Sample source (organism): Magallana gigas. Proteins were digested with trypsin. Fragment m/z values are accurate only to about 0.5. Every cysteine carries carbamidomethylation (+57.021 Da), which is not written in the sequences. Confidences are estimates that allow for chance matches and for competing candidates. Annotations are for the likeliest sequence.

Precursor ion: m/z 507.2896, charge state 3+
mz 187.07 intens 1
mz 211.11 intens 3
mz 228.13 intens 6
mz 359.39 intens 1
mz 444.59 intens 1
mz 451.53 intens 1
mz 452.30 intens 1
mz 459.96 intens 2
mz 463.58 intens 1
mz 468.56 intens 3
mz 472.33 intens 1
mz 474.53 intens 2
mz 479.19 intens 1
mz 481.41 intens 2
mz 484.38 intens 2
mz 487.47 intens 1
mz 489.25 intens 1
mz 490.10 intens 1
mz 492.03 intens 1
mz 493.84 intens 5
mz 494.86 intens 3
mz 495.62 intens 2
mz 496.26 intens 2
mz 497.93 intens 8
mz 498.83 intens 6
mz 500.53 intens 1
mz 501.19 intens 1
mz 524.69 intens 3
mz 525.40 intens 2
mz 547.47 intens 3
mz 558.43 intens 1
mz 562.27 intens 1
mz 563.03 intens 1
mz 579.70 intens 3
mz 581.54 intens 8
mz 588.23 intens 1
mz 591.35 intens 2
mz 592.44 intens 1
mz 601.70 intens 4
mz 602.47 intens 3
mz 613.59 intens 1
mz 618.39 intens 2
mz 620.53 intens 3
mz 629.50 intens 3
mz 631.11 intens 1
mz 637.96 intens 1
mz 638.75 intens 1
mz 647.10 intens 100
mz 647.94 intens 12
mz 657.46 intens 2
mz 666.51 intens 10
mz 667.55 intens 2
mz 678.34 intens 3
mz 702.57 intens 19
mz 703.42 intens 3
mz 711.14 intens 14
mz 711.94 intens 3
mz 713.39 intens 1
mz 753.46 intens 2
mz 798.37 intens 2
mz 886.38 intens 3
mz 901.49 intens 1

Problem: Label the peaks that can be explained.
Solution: y5 = 591.35, y9++ = 524.69, y10++ +I = 581.54, y11++ +M = 647.10, y12++ +Q = 711.14, b2 +VQ = 228.13, b2-NH3 = 211.11, b12-H2O++ = 678.34, y5 iso1 = 592.44

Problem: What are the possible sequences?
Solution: VQMISLEKPVFTK
Certainty: 99%

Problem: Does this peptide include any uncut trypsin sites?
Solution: No missed sites.

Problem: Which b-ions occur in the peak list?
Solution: b2.